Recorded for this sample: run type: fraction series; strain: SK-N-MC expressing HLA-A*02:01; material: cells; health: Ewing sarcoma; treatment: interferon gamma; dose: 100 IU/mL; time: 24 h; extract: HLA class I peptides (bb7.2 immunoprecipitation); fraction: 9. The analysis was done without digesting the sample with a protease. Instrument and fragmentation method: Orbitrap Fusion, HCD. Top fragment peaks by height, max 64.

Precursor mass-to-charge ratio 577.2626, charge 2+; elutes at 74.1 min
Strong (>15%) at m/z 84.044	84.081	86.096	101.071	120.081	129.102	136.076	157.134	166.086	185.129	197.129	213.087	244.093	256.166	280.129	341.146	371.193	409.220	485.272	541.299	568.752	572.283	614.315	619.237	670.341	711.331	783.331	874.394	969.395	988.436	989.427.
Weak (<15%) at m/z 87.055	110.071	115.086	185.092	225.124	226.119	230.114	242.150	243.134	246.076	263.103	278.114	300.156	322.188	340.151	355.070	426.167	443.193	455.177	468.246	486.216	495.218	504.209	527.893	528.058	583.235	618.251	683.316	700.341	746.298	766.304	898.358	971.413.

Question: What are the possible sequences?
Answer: ALADPDQYNF, confident, 99%

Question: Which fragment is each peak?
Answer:
120.081 → F immonium
157.134 → a2
185.129 → b2
166.086 → y1
136.076 → Y immonium
711.331 → b7
988.436 → b9
371.193 → b4
86.096 → L/I immonium
783.331 → y6
341.146 → internal PDQ
874.394 → b8
280.129 → y2
213.087 → internal DP
568.752 → precursor-NH3++
101.071 → Q immonium
244.093 → internal DQ
256.166 → b3
84.044 → Q-NH3 immonium
969.395 → y8
766.304 → y6-NH3
468.246 → b5
898.358 → y7
443.193 → y3
263.103 → y2-NH3
504.209 → internal PDQY
426.167 → y3-NH3
278.114 → internal YN
185.092 → internal DP-CO
618.251 → internal PDQYN
87.055 → N immonium
300.156 → internal LAD
971.413 → b9-NH3
Probably co-isolated: ALQDLEPQQL (2+), giving y4 485.272, b5 541.299, y5 614.315, b6 670.341